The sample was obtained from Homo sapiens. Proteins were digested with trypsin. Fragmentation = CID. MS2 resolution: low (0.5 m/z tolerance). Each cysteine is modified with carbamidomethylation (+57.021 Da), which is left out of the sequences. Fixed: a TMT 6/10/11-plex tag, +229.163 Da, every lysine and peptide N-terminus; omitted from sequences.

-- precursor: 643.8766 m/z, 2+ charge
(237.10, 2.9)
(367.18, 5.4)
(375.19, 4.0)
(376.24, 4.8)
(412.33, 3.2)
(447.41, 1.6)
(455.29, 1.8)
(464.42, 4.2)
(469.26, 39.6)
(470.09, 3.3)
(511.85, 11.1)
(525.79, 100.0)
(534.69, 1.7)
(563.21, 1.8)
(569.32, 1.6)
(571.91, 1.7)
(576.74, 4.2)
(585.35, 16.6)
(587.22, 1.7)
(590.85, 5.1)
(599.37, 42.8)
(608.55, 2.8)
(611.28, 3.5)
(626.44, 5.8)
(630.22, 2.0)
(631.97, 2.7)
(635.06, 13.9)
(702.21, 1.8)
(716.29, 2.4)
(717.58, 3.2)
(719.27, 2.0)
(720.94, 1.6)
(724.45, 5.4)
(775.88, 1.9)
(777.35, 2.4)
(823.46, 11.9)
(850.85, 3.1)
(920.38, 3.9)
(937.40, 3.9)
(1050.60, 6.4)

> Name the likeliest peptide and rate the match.
* HPFLVNLFA [near certain]

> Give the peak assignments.
ion	m/z
y2 +FA	237.10
b1 +H	367.18
b3 +PF	611.28
b4 +L	724.45
b6 +VN	937.40
b6 2+	469.26
b7 +L	1050.60
b7 2+	525.79
b8 2+ +F	599.37
y7 or b5	823.46
precursor-H2O 2+	635.06

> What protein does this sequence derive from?
Serine/threonine-protein kinase N2 (PKN2, Q16513), residues 717 to 725.

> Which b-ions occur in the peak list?
b1, b3, b4, b6, b7 and b8.